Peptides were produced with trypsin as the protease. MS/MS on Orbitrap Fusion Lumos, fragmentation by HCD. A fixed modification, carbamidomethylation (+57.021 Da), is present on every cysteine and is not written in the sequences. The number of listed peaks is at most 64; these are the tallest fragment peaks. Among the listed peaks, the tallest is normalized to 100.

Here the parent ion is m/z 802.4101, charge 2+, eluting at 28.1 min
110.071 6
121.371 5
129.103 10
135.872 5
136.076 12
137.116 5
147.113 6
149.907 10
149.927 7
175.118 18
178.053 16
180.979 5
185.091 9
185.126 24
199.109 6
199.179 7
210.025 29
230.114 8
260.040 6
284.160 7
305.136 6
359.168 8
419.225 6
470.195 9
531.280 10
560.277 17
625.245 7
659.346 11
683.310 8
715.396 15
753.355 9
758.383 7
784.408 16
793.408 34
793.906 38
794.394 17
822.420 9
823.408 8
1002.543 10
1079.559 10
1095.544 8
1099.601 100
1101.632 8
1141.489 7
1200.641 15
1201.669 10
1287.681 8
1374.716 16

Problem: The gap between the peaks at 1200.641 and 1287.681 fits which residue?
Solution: With a residue mass of 87.032, serine (S) matches the gap of 87.040.

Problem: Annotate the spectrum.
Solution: y1 185.13 | y5 531.28 | y7 715.40 | y10 1002.54 | y11 1099.60 | y12 1200.64 | y13 1287.68 | y14 1374.72 | b2 230.11 | precursor-H2O++ 793.41 | precursor-NH3++ 793.91 | PS internal 185.09 | TP internal 199.11

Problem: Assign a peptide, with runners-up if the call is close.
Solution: QTSSTPSSLALTSASR(+10.01) (secure, 99%)

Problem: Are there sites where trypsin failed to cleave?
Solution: None present.

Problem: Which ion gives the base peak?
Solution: The signal at m/z 1099.601 is annotated y11: the last 11 residues (PSSLALTSASR), charge 1+.

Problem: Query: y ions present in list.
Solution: y1, y5, y7, y10, y11, y12, y13 and y14.